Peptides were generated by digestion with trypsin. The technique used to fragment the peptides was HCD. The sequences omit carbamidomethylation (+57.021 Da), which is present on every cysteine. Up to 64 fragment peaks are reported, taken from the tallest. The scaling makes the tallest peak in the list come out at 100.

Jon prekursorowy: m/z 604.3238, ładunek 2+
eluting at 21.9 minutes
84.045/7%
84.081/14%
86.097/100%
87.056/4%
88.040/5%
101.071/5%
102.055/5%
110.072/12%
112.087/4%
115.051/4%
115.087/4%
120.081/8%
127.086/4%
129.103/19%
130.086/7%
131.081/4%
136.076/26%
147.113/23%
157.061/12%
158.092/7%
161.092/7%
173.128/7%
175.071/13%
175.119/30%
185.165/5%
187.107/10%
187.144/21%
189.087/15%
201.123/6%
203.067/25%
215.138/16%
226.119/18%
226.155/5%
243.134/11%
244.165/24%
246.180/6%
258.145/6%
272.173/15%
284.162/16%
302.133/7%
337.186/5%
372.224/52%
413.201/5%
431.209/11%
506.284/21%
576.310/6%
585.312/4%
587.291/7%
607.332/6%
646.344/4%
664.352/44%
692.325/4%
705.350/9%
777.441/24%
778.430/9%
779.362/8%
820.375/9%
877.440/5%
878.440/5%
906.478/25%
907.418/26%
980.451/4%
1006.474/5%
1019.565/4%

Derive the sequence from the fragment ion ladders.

From precursor m/z 604.3238 and charge 2+, the neutral mass comes to 1206.633 Da.

y ladder, read from the C-terminal end, beginning with water plus a proton (19.018):
y1 175.119: +156.101 = R
y2 272.173: +97.054 = P
y4 506.284: +234.111 = a gap that fits A + Y, or F + S, or H + P (order open)
y5 607.332: +101.048 = T
y6 664.352: +57.020 = G
y7 777.441: +113.089 = L/I
y8 906.478: +129.037 = E
y9 1019.565: +113.087 = L/I
Last y -> MH+ (whole peptide): 188.08 = a gap that fits G + M, or S + T (order open)

b-ion series, N-terminus onward, starting at 1.007 (a proton):
b2 189.087: +188.080 = a gap that fits G + M, or S + T (order open)
b4 431.209: +242.122 = a gap that fits E + L/I, or K + N (order open)

So far the sequence reads [188.080 Da]LELGT[234.111 Da]PR, with masses in place of the unread parts. I and L are not distinguished.

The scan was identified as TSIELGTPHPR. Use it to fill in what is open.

Gap 188.080 -> TS (188.080)
Gap 234.111 -> PH (234.112)
The whole peptide comes to 1206.636 Da, against 1206.633 measured.

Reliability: high, 99%
Marked peaks:
  175.119 y1+
  272.173 y2+
  506.284 y4+
  607.332 y5+
  664.352 y6+
  777.441 y7+
  906.478 y8+
  1019.565 y9+
  189.087 b2+
  431.209 b4+
  158.092 y1-NH3+
  646.344 y6-H2O+
  284.162 b3-H2O+
  413.201 b4-H2O+
  161.092 a2+
  173.128 internal-SI-CO
  201.123 internal-SI
  215.138 internal-IE-CO
  243.134 internal-IE
  84.045 E-H2O immonium
  86.097 L/I immonium
  102.055 E immonium
  110.072 H immonium
  112.087 R-NH3 immonium